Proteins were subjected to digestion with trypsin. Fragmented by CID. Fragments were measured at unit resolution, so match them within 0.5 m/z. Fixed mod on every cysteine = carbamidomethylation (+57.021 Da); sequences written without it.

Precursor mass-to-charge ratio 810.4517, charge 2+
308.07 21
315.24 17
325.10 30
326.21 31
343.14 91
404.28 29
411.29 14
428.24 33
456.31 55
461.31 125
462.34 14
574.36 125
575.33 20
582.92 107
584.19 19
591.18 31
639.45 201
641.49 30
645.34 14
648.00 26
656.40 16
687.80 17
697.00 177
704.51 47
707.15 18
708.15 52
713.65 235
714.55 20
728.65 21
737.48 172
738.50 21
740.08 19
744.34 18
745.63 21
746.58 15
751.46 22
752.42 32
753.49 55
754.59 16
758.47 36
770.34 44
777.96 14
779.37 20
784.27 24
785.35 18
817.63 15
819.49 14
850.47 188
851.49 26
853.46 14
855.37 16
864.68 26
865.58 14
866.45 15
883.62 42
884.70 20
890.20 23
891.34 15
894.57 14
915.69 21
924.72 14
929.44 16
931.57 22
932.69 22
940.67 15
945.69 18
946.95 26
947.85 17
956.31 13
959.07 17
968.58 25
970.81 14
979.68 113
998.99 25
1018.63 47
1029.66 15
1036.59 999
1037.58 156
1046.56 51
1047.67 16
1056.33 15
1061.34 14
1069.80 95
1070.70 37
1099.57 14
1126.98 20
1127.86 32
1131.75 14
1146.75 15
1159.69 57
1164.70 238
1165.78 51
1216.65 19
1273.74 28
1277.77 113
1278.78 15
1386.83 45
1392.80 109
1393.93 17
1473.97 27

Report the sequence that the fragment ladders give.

The precursor appears at m/z 810.4517 with charge 2+; its neutral mass is 1618.889 Da.

y series, C-terminal end first, starting from the mass of water plus a proton (19.018):
y 404.28: +385.26 = a gap (residues unknown)
y 461.31: +57.03 = G
y 574.36: +113.05 = L/I
y 737.48: +163.12 = Y
y 850.47: +112.99 = L/I
y 979.68: +129.21 = E
y 1036.59: +56.91 = G
y 1164.70: +128.11 = K/Q
y 1277.77: +113.07 = L/I
y 1392.80: +115.03 = D
From the last y ion up to MH+: 227.10 = a gap (could be A + R, or K/Q + V, or L/I + N, in either order)

Reading the b ions from the N-terminus, with a proton (1.007) as the start:
b 343.14: +342.13 = a gap (could be R + W, in either order)
b 456.31: +113.17 = L/I
b 641.49: +185.18 = a gap (could be A + N, or G + K/Q, in either order)
b 770.34: +128.85 = E
b 883.62: +113.28 = L/I
b 1046.56: +162.94 = Y
b 1159.69: +113.13 = L/I
b 1273.74: +114.05 = a gap consistent with N, or G + G
b 1386.83: +113.09 = L/I
b 1473.97: +87.14 = S
MH+ minus water minus the last b ion: 127.92 = K/Q

From b 1273.74, y 404.28 and the neutral mass: 57.12 = G

That gives [227.10 Da]DL(K/Q)GELYLGGLS(K/Q); these steps do not settle the rest. Each L may be isoleucine.

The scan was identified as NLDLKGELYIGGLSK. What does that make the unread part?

NL weighs 227.127, for the gap of 227.10.
The peptide's calculated mass is 1618.893 Da.

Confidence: confident
Assignments: 325.10 is b(3)-18, 326.21 is b(3)-17, 343.14 is b(3), 404.28 is y(4), 428.24 is a(4), 456.31 is b(4), 461.31 is y(5), 462.34 is y(5) iso1, 574.36 is y(6), 575.33 is y(6) iso1, 582.92 is y(11)(2+), 639.45 is y(12)(2+), 641.49 is b(6), 697.00 is y(13)(2+), 737.48 is y(7), 738.50 is y(7) iso1, 752.42 is b(7)-18, 770.34 is b(7), 850.47 is y(8), 851.49 is y(8) iso1, 883.62 is b(8), 884.70 is b(8) iso1, 979.68 is y(9), 1036.59 is y(10), 1037.58 is y(10) iso1, 1046.56 is b(9), 1047.67 is b(9) iso1, 1159.69 is b(10), 1164.70 is y(11), 1165.78 is y(11) iso1, 1273.74 is b(12), 1277.77 is y(12), 1278.78 is y(12) iso1, 1386.83 is b(13), 1392.80 is y(13), 1393.93 is y(13) iso1, 1473.97 is b(14)